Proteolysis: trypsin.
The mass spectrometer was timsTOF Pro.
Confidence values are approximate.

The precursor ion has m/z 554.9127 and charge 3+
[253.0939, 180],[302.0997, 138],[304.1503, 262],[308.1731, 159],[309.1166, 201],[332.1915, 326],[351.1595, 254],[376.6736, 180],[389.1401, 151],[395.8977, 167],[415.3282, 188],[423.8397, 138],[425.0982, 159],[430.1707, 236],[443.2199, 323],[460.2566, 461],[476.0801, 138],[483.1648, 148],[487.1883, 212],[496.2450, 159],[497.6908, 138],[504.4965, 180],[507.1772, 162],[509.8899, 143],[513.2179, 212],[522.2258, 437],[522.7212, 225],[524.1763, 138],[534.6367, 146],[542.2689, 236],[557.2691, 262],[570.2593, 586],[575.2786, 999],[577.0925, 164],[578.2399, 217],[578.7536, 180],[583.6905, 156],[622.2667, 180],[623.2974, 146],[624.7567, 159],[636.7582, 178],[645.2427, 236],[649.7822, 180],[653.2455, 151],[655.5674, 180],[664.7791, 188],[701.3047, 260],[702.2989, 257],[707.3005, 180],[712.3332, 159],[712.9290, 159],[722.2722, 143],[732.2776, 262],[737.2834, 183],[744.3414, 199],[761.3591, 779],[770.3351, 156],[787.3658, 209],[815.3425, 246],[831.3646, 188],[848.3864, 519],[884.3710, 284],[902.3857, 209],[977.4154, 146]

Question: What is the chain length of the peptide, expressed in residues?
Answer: Peptide length = 15 residues.

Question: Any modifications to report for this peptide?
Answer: No, none to report.

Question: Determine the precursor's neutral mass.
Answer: 1661.716 Da, where the mass equals 3 times (m/z − 1.00728).

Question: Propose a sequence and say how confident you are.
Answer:
- GLHDFMNSWDQGAGK	very strong

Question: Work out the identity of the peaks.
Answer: y4 (332.1915) | y5 (460.2566) | y6 (575.2786) | y7 (761.3591) | y8 (848.3864) | b3 (308.1731) | b5 (570.2593) | b6 (701.3047) | b6 2+ (351.1595) | b7 (815.3425) | b8 (902.3857) | y5-NH3 (443.2199) | y6-H2O (557.2691) | y7-NH3 (744.3414) | y8-NH3 (831.3646) | b8-H2O (884.3710) | a5 (542.2689) | HD internal (253.0939) | WDQ internal (430.1707)

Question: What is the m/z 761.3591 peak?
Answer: Peak at m/z 761.3591, assigned y7: the last 7 residues (WDQGAGK), charge 1+.

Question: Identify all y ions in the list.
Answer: y4, y5, y6, y7 and y8.

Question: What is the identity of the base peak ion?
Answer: The signal at m/z 575.2786 is annotated y6: the last 6 residues (DQGAGK), charge 1+.